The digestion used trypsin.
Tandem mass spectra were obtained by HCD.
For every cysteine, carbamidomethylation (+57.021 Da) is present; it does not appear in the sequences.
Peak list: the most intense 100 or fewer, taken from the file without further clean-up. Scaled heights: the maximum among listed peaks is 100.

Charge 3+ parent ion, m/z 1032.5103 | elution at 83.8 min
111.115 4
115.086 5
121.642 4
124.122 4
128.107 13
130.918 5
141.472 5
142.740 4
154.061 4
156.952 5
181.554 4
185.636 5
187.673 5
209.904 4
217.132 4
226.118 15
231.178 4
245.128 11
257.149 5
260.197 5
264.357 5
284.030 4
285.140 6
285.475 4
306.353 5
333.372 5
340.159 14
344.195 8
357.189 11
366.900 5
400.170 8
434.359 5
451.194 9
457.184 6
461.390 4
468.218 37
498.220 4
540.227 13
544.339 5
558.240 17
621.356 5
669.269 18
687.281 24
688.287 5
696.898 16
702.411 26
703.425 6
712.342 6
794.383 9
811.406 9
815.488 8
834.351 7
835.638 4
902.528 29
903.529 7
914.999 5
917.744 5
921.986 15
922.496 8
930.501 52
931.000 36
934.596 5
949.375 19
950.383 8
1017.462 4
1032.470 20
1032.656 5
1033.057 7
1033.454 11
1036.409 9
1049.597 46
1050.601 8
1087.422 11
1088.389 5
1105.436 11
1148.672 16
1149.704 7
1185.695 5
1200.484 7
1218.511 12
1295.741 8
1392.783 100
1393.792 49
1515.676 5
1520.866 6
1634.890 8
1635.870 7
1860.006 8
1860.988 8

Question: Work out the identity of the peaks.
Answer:
a1: 128.107
internal PF-CO: 217.132
internal PQ: 226.118
internal PF: 245.128
a2: 257.149
y2: 260.197
b2: 285.140
internal PQN: 340.159
internal PFV: 344.195
b3: 400.170
internal PQNQ: 468.218
b5-H2O: 540.227
y5: 544.339
b5: 558.240
b6-H2O: 669.269
b6: 687.281
b6 isotope: 688.287
y13^2: 696.898
y7: 702.411
internal PQNQPF: 712.342
y8: 815.488
b7: 834.351
y9: 902.528
y9 isotope: 903.529
y17-NH3^2: 921.986
y17^2: 930.501
y17^2 isotope: 931.000
b8: 949.375
b8 isotope: 950.383
b9: 1036.409
y10: 1049.597
y10 isotope: 1050.601
b10-H2O: 1105.436
y11: 1148.672
b11-H2O: 1218.511
y12: 1295.741
y13: 1392.783
y13 isotope: 1393.792
y15: 1634.890
y17: 1860.006

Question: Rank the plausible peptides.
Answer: [Acetyl]-LEDGTEFDSSLPQNQPFVFSLGTGQVIK (very high)

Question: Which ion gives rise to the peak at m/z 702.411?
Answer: m/z 702.411 is labelled y7, which refers to the last 7 residues (GTGQVIK), charge 1+.

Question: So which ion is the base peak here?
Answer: m/z 1392.783 is labelled y13, which refers to the last 13 residues (PFVFSLGTGQVIK), charge 1+.

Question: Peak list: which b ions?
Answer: b2, b3, b5, b6, b7, b8 and b9.